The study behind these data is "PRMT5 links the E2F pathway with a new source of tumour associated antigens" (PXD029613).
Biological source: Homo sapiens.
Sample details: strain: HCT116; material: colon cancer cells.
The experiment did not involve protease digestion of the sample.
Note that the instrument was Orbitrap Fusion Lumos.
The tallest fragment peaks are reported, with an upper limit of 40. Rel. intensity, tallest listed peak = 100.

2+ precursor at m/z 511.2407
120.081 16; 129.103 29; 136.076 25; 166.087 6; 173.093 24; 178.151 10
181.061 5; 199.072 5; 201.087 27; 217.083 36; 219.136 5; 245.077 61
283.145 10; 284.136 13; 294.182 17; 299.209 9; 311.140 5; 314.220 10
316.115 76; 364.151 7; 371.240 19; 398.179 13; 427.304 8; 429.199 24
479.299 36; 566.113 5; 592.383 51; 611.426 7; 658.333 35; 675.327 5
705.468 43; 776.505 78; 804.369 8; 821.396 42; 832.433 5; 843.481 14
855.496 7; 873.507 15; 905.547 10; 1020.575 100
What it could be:
#1 AEYFINHGA - confident
Elemental formula: C47H64N12O14
Bonds covered: 4 of 8
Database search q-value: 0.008
Species: Homo sapiens
Residues whose order the peaks leave open: A1-E2, F4-I5, H7-A9
What each peak is:
120.081 16 (immonium F); 129.103 29 (?); 136.076 25 (immonium Y); 166.087 6 (?); 173.093 24 (a2); 178.151 10 (?)
181.061 5 (?); 199.072 5 (?); 201.087 27 (b2); 217.083 36 (?); 219.136 5 (?); 245.077 61 (?)
283.145 10 (?); 284.136 13 (y3); 294.182 17 (?); 299.209 9 (?); 311.140 5 (?); 314.220 10 (?)
316.115 76 (?); 364.151 7 (b3); 371.240 19 (?); 398.179 13 (y4); 427.304 8 (?); 429.199 24 (b7-H2O^2+)
479.299 36 (?); 566.113 5 (?); 592.383 51 (?); 611.426 7 (?); 658.333 35 (y6); 675.327 5 (?)
705.468 43 (?); 776.505 78 (?); 804.369 8 (y7-NH3); 821.396 42 (y7); 832.433 5 (?); 843.481 14 (?)
855.496 7 (?); 873.507 15 (?); 905.547 10 (?); 1020.575 100 (?)